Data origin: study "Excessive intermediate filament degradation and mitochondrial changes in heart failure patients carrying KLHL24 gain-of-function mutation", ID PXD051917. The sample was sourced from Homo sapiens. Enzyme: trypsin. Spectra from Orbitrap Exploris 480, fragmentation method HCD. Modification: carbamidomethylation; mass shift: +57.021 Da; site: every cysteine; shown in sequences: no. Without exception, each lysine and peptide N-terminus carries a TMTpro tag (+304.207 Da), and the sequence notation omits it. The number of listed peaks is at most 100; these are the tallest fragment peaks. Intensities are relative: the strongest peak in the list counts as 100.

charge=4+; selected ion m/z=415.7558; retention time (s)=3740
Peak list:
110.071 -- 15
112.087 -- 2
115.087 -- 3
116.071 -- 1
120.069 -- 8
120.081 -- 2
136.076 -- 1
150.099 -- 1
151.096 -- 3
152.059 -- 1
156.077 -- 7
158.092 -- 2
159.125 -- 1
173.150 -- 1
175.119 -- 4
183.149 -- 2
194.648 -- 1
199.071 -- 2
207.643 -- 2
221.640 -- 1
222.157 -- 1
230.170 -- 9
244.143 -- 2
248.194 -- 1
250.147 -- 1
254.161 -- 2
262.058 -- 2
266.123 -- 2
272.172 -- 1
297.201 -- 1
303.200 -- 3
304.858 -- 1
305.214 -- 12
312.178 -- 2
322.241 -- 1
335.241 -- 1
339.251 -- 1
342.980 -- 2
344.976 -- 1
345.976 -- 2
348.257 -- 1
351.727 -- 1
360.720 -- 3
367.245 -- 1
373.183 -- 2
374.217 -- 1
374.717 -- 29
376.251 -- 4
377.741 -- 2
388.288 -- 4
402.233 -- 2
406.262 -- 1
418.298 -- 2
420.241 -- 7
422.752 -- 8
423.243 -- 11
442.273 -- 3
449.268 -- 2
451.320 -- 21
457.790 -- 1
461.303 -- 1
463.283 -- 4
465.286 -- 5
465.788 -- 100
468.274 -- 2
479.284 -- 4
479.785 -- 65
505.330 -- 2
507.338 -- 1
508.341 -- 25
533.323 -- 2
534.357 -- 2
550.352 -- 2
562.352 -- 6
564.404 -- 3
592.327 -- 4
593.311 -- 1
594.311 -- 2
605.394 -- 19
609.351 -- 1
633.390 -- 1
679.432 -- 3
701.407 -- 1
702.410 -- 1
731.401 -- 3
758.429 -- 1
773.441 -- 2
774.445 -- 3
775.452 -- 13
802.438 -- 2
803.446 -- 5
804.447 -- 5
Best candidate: ASERPLPPGK
Est. probability: 99%
Alternatives: none close
PTMs: only the fixed ones
Formula: C62[13C]14H128N16[15N]4O20
Mass error: -1.4 ppm
Intensity explained: 41%
Bond coverage: 9 of 9
Protein's organism: Homo sapiens
Residues the ladder does not order: none
Ion assignments: 112.087 imm. R-17, 303.200 y(3)^2, 305.214 whole tag, 348.257 a(1), 351.727 y(4)^2, 367.245 int(RPL), 373.183 int(SER), 374.717 b(4)^2, 376.251 b(1), 423.243 b(5)^2, 451.320 y(1), 463.283 b(2), 479.785 b(6)^2, 508.341 y(2), 592.327 b(3), 605.394 y(3), 731.401 b(4)-17